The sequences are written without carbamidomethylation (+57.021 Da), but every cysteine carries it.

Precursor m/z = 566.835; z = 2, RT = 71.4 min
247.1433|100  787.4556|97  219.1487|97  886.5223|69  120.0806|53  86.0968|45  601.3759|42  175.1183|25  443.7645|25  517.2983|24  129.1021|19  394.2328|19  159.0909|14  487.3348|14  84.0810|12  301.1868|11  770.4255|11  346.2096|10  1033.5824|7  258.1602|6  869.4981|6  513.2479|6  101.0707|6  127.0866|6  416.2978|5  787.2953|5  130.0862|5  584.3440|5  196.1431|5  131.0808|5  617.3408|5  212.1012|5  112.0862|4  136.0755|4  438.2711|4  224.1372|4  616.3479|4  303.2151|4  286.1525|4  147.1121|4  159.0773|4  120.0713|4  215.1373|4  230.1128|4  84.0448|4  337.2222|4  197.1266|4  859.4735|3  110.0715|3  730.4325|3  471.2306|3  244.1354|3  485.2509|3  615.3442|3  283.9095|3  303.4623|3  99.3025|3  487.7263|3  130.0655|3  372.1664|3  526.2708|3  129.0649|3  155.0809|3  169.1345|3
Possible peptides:
* VFVWNAIKR (99%)
Cleavages seen: 8 of 8 | Protein match: Nod factor export ATP-binding protein I (BATR1942_00940, A0ABM5LTR4) | Residues: 177-185 | Organism: Bacillus atrophaeus | Measured neutral mass: 1131.655 Da | Order taken from the database: none
Annotated peaks:
84.0810 immonium K-NH3
86.0968 immonium L/I
112.0862 immonium R-NH3
120.0806 immonium F
159.0909 immonium W
175.1183 y1
219.1487 a2
247.1433 b2
258.1602 internal VW-CO
286.1525 internal VW
301.1868 y5 2+
303.2151 y2
346.2096 b3
372.1664 internal WNA
394.2328 y6 2+
416.2978 y3
443.7645 y7 2+
471.2306 internal VWNA
485.2509 internal WNAI
487.3348 y4
517.2983 y8 2+
584.3440 y5-NH3
601.3759 y5
770.4255 y6-NH3
787.4556 y6
869.4981 y7-NH3
886.5223 y7
1033.5824 y8

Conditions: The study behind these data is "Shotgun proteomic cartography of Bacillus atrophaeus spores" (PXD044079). Organism of origin: Bacillus atrophaeus ATCC 9372. Peptides were generated by digestion with trypsin. For these measurements the instrument was Q Exactive HF.